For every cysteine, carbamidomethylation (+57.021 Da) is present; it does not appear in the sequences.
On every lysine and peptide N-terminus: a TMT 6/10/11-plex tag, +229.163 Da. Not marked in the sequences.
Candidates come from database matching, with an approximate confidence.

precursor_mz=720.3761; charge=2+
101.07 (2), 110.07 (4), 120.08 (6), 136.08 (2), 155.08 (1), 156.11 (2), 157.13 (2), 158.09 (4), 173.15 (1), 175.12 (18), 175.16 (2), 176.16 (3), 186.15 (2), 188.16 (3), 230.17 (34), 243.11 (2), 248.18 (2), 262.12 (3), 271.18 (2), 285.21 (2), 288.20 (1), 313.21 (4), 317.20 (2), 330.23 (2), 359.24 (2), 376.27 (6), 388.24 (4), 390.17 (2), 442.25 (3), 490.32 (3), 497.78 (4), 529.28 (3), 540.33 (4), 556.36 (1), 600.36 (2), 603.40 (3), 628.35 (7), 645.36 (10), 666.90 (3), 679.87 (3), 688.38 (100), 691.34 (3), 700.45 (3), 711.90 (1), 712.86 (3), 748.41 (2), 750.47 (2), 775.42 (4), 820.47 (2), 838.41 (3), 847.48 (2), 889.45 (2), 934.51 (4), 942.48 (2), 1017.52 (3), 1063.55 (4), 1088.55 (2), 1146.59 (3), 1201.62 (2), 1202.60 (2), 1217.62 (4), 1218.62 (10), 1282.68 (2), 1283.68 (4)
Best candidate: M(ox)ESVFNQAIR
Probability: 90%
PTMs: oxidation on M1 | Theoretical neutral mass: 1438.7441 Da | Precursor error: -4.5 ppm | Share of listed intensity explained: 62% | Backbone bonds with an ion: 7 of 9 | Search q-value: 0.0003 | Taxon: Mus musculus | Neutral mass: 1438.738 Da | Order taken from the database: F5-Q7
Fragment assignments:
- 175.12: y1
- 288.20: y2
- 359.24: y3
- 748.41: y6
- 847.48: y7
- 934.51: y8
- 1063.55: y9
- 158.09: y1-NH3
- 271.18: y2-NH3
- 442.25: b2-CH4SO
- 529.28: b3-CH4SO
- 628.35: b4-CH4SO
- 775.42: b5-CH4SO
- 889.45: b6-CH4SO
- 1017.52: b7-CH4SO
- 1088.55: b8-CH4SO
- 688.38: precursor-CH4SO(2+)
- 101.07: immonium Q
- 120.08: immonium F
- 230.17: cleaved tag

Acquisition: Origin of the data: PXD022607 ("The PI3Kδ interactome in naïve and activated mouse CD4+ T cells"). Organism(s): Mus musculus. Conditions of this sample: material: CD4+ T cell blasts; extract: streptavidin affinity purification; mixed: p110δ-AviTag vs control pull-down, unstimulated vs TCR-stimulated. Protein digestion was performed with trypsin. Instrument = Q Exactive Plus; fragmentation = HCD.